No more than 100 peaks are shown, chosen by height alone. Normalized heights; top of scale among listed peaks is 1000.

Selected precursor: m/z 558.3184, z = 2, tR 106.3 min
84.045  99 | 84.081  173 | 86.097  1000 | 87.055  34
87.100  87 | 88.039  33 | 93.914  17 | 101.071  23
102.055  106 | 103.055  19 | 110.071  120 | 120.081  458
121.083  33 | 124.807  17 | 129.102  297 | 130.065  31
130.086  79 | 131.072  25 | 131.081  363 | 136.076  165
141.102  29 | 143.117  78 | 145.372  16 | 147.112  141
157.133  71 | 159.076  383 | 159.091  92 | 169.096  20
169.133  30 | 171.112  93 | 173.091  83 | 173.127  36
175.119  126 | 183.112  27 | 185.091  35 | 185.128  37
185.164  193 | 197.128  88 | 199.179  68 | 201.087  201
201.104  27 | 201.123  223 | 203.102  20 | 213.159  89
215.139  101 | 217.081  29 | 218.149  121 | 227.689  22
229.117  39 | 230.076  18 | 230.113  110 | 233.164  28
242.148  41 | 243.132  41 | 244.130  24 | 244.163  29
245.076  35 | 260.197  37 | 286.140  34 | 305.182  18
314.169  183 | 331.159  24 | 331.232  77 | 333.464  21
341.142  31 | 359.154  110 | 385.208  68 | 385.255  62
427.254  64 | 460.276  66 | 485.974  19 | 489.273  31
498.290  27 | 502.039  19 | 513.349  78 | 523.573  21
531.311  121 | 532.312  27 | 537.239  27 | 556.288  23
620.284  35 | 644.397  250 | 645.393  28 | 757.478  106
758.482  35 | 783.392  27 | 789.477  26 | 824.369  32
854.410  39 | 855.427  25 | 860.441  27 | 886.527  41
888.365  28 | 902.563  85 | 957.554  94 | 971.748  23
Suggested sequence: SAAEIIAELAK
Est. probability: 99%
Mods: none
Chemical formula: C49H86N12O17
Monoisotopic mass: 1114.6234 Da
Cleavages seen: 9 of 10
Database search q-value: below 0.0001
Precursor neutral mass: 1114.622 Da
Order taken from the database: S1-A2
Annotated peaks: y1 = 147.112, y2 = 218.149, y3 = 331.232, y4 = 460.276, y5 = 531.311, y6 = 644.397, y7 = 757.478, y8 = 886.527, y9 = 957.554, b2 = 159.076, b3 = 230.113, b4 = 359.154, y1-H2O = 129.102, y1-NH3 = 130.086, y2-NH3 = 201.123, b4-H2O = 341.142, a2 = 131.081, a4 = 331.159, internal IA-CO = 157.133, internal AE-CO = 173.091, internal IA = 185.128, internal AE = 201.087, internal EI-CO = 215.139, internal EI = 243.132, internal AEI = 314.169, internal AAEI = 385.208, internal AEII = 427.254, immonium E-H2O = 84.045, immonium K-NH3 = 84.081, immonium L/I = 86.097, immonium E = 102.055, immonium L/I 13C = 87.100, y5 13C = 532.312, y7 13C = 758.482

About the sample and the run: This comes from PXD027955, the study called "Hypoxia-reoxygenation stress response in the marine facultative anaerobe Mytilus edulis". Taxonomy: Mytilus edulis. The sample: material: digestive gland mitochondria; extract: phosphoprotein enrichment; treatment: hypoxia-reoxygenation (10 min anoxia, 15 min reoxygenation). The enzyme used for digestion was trypsin. The peptides were measured on Q Exactive.